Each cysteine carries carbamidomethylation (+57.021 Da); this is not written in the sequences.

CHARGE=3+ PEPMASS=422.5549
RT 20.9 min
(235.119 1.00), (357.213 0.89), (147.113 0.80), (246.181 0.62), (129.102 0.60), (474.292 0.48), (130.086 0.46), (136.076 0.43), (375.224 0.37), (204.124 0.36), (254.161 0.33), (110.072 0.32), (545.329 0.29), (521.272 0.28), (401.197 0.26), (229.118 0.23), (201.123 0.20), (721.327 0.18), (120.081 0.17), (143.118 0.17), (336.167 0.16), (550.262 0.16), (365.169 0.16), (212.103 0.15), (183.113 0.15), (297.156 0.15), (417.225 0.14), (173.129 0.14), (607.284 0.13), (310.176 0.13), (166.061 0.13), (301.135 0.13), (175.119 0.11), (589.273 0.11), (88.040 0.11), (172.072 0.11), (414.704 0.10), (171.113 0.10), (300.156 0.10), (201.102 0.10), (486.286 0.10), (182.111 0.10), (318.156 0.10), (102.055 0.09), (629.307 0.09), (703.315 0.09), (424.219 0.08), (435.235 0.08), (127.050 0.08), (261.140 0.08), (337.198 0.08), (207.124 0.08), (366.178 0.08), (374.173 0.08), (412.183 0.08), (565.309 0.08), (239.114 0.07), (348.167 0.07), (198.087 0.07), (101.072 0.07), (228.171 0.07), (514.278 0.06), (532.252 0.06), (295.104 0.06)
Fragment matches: 147.113 [y1 +K], 246.181 [y2 +V], 375.224 [y3 +E], 474.292 [y4 +V], 545.329 [y5 +A], 235.119 [b2 +PH], 336.167 [b3 +T], 435.235 [b4 +V], 550.262 [b5 +D], 607.284 [b6 +G], 721.327 [b7 +N], 129.102 [y1-H2O], 130.086 [y1-NH3], 228.171 [y2-H2O], 357.213 [y3-H2O], 318.156 [b3-H2O], 417.225 [b4-H2O], 532.252 [b5-H2O], 589.273 [b6-H2O], 703.315 [b7-H2O], 207.124 [a2], 143.118 [internal-AV-CO], 171.113 [internal-AV], 172.072 [internal-GN], 173.129 [internal-TV-CO], 183.113 [internal-TV-H2O], 201.123 [internal-TV], 229.118 [internal-VE], 239.114 [internal-HT], 300.156 [internal-AVE], 88.040 [imm D], 102.055 [imm E], 110.072 [imm H]
Hits:
1. PHTVDGNAVEVK, 0.99
Mods: none | Formula: C54H88N16O19 | Calculated monoisotopic mass: 1264.6412 Da | Explained intensity: 67% | Bonds covered: 10 of 11 | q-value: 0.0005 | Protein: Heteroous nuclear ribonucleoprotein A0 (HNRNPA0, A0A671YDI5) | Location: 68-79

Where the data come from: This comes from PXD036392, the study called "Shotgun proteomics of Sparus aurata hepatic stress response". In terms of species, the sample is from Sparus aurata. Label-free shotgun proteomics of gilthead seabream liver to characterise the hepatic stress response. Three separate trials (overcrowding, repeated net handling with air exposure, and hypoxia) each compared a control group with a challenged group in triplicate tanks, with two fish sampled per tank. The proteins underwent trypsin digestion. For these measurements the instrument was Q Exactive.